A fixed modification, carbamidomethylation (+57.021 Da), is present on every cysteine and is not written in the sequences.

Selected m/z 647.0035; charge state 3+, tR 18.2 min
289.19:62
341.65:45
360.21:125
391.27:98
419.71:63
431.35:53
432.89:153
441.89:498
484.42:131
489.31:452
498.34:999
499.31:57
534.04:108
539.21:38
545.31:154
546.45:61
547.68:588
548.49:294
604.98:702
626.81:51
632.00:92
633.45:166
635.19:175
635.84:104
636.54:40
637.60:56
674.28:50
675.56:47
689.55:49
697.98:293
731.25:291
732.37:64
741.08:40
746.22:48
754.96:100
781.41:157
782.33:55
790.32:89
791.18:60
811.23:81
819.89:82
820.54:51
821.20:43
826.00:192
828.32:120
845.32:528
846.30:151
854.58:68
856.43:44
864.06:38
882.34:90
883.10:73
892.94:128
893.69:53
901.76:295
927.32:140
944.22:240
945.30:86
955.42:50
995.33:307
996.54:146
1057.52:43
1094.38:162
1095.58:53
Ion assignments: 289.19: y(3), 360.21: y(4), 431.35: y(5), 545.31: y(6), 674.28: y(7), 731.25: y(8), 845.32: y(9), 944.22: y(10), 1057.52: y(11), 819.89: y(16)++, 901.76: y(17)++, 341.65: b(5)++, 781.41: b(6), 391.27: b(6)++, 882.34: b(7), 441.89: b(7)++, 995.33: b(8), 498.34: b(8)++, 1094.38: b(9), 547.68: b(9)++, 604.98: b(10)++, 633.45: b(11)++, 697.98: b(12)++, 754.96: b(13)++, 790.32: b(14)++, 826.00: b(15)++, 828.32: y(9)-NH3, 927.32: y(10)-NH3, 546.45: y(6) M+1, 732.37: y(8) M+1, 782.33: b(6) M+1, 846.30: y(9) M+1, 945.30: y(10) M+1
Peptide call: HYRPQVTIVNGENAAGGR, 99%
Formula: C82H131N29O26 | Theoretical neutral mass: 1937.9820 Da | Precursor error: +3.4 ppm | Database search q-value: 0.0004 | Protein: Metallophosphoesterase (C8U37_10740, A0A2T5ILI5) | Protein positions: 28-45 | Residues whose order the peaks leave open: R3-Q5, G16-R18

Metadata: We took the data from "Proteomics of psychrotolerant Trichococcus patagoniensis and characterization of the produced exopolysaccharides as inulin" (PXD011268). The sample analysed here came from Trichococcus patagoniensis. Sample details: strain: DSM 18806T; material: cells; treatment: growth at 30 °C; extract: French press lysate, in-gel tryptic digest; fraction: gel slice c. Proteins were subjected to digestion with trypsin. Mass spectrometer: LTQ Orbitrap. Fragmentation method: CID. Low-resolution MS/MS; allow 0.5 m/z on fragment masses.